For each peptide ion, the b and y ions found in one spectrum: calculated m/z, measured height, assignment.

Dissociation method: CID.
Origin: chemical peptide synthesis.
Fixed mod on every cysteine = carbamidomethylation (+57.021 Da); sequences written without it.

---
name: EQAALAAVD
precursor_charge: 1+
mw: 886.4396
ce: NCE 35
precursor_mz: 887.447
peak_mz: [400.183, 488.271, 513.267, 559.309, 584.304, 630.346, 655.341, 754.409]
abundance: [1, 2, 5, 1, 12, 2, 26, 100]
ion: ["b4", "y5", "b5", "y6", "b6", "y7", "b7", "b8"]

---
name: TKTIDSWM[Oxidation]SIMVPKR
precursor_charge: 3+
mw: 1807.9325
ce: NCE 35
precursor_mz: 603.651
peak_mz: [175.119, 230.150, 303.214, 315.691, 331.198, 372.233, 400.267, 415.749, 444.282, 489.267, 490.231, 499.335, 533.747, 559.309, 582.307, 590.289, 625.823, 630.376, 646.341, 655.810, 683.336, 705.344, 739.878, 743.460, 753.870, 790.402, 817.918, 830.492, 832.420, 854.450, 977.527, 979.455, 1066.487, 1179.571]
abundance: [2, 9, 1, 3, 2, 1, 18, 7, 4, 4, 5, 12, 5, 12, 39, 3, 15, 31, 3, 2, 16, 3, 24, 4, 1, 100, 2, 8, 4, 2, 2, 2, 2, 1]
ion: ["y1", "b2", "y2", "y5++", "b3", "y6++", "y3", "y7++", "b4", "y8++", "b8++", "y4", "b9++", "b5", "y9++", "b10++", "y10++", "y5", "b6", "b11++", "y11++", "b12++", "y12++", "y6", "b13++", "y13++", "b14++", "y7", "b7", "y14++", "y8", "b8", "b9", "b10"]

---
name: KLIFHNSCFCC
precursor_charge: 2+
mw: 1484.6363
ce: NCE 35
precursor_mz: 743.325
peak_mz: [242.186, 320.202, 339.079, 355.270, 486.148, 500.755, 502.339, 566.194, 574.289, 622.736, 639.398, 646.178, 654.305, 679.278, 733.210, 753.441, 840.473, 847.253, 984.312, 1000.503, 1131.380, 1147.572, 1244.465, 1307.602, 1357.549]
abundance: [1, 2, 27, 9, 12, 3, 14, 3, 10, 3, 29, 16, 100, 3, 6, 9, 11, 15, 36, 23, 38, 50, 14, 16, 8]
ion: ["b2", "b5++", "y2", "b3", "y3", "b8++", "b4", "y8++", "b9++", "y9++", "b5", "y4", "b10++", "y10++", "y5", "b6", "b7", "y6", "y7", "b8", "y8", "b9", "y9", "b10", "y10"]